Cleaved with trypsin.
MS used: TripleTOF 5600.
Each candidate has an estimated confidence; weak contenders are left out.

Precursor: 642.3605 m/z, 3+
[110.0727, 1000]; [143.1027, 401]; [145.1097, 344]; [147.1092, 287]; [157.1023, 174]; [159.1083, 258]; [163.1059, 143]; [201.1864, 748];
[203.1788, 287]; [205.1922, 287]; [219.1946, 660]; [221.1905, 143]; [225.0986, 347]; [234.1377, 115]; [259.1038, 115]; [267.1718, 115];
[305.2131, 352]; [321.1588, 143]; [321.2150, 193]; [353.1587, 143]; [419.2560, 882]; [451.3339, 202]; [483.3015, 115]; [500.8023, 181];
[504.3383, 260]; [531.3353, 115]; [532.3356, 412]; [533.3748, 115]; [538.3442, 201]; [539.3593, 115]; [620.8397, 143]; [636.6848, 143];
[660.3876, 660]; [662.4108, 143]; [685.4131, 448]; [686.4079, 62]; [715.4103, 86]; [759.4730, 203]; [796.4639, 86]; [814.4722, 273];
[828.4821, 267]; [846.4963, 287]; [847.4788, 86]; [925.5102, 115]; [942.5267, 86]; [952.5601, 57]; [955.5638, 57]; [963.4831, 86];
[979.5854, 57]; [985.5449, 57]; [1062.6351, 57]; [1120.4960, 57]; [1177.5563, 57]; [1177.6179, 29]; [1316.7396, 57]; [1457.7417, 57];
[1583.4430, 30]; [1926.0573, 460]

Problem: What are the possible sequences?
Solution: [+304.2054]-NIQVSHQEFSK[+304.2054]
Match confidence: very high
Close rivals: -

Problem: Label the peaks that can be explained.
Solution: 110.0727 -> immonium H, 225.0986 -> internal SH, 305.2131 -> cleaved tag, 353.1587 -> internal SHQ, 419.2560 -> b1+, 504.3383 -> a2+, 532.3356 -> b2+, 538.3442 -> y2+, 620.8397 -> b8++, 636.6848 -> parent-NH3+++, 660.3876 -> b3+, 685.4131 -> y3+, 759.4730 -> b4+, 796.4639 -> y4-H2O+, 814.4722 -> y4+, 828.4821 -> b5-H2O+, 846.4963 -> b5+, 925.5102 -> y5-NH3+, 942.5267 -> y5+, 1457.7417 -> b10-NH3+